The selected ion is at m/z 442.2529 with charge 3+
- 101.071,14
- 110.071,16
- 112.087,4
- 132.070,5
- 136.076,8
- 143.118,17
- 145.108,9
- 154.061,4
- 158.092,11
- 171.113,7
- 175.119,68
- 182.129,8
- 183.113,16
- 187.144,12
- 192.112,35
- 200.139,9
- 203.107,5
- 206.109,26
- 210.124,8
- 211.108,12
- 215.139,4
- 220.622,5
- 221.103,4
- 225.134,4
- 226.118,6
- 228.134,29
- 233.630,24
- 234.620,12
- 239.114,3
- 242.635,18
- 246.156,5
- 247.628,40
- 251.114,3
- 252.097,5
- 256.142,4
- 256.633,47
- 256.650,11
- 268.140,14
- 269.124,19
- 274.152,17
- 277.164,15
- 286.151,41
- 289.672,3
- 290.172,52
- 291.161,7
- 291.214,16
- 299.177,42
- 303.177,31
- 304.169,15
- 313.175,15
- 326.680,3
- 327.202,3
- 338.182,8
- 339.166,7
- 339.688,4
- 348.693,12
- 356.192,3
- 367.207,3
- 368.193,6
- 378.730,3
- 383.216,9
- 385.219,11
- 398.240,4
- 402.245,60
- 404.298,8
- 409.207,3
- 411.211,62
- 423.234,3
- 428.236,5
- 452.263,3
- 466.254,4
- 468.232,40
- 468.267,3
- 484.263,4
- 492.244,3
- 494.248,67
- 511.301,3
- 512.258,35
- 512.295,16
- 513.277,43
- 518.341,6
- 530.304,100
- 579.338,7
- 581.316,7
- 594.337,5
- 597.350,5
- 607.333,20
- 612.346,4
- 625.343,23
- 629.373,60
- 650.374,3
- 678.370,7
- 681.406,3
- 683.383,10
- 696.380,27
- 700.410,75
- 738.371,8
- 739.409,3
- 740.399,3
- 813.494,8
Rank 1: (itraq4)-EHTLAVQVQR (prob. 99%)
Modified residues: an iTRAQ 4-plex tag on the N-terminus | Elemental formula: C54[13C]3H97N18[15N]O17 | Mass error: -0.9 ppm | Explained intensity: 69% | Bond coverage: 9 of 9 | Protein's organism: Mus musculus
Fragment annotation: 101.07 -> immonium Q, 110.07 -> immonium H, 112.09 -> immonium R-NH3, 143.12 -> AV-CO internal, 145.11 -> intact tag, 158.09 -> y1-NH3, 171.11 -> AV internal, 175.12 -> y1, 187.14 -> TL-CO internal, 200.14 -> VQ-CO internal, 206.11 -> b2^2+, 215.14 -> TL internal, 221.10 -> HT-H2O internal, 228.13 -> VQ internal, 239.11 -> HT internal, 246.16 -> a1, 247.63 -> b3-H2O^2+, 256.63 -> b3^2+, 274.15 -> b1, 286.15 -> y2-NH3, 303.18 -> y2, 304.17 -> b4-H2O^2+, 313.18 -> b4^2+, 327.20 -> VQV internal, 339.69 -> b5-H2O^2+, 348.69 -> b5^2+, 356.19 -> QVQ internal, 383.22 -> a2, 385.22 -> y3-NH3, 398.24 -> AVQV internal, 402.25 -> y3, 411.21 -> b2, 423.23 -> HTLA internal, 484.26 -> a3, 494.25 -> b3-H2O, 512.26 -> b3, 512.30 -> y4-H2O, 513.28 -> y4-NH3, 530.30 -> y4, 597.35 -> a4, 607.33 -> b4-H2O, 612.35 -> y5-NH3, 625.34 -> b4, 629.37 -> y5, 678.37 -> b5-H2O, 683.38 -> y6-NH3, 696.38 -> b5, 700.41 -> y6, 813.49 -> y7

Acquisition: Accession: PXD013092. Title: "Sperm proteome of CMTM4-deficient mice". This sample is of Mus musculus origin. Conditions of this sample: material: sperm; itraq mix: Cmtm4 knockout and wild type. Digestion was done with trypsin. The data come from Q Exactive.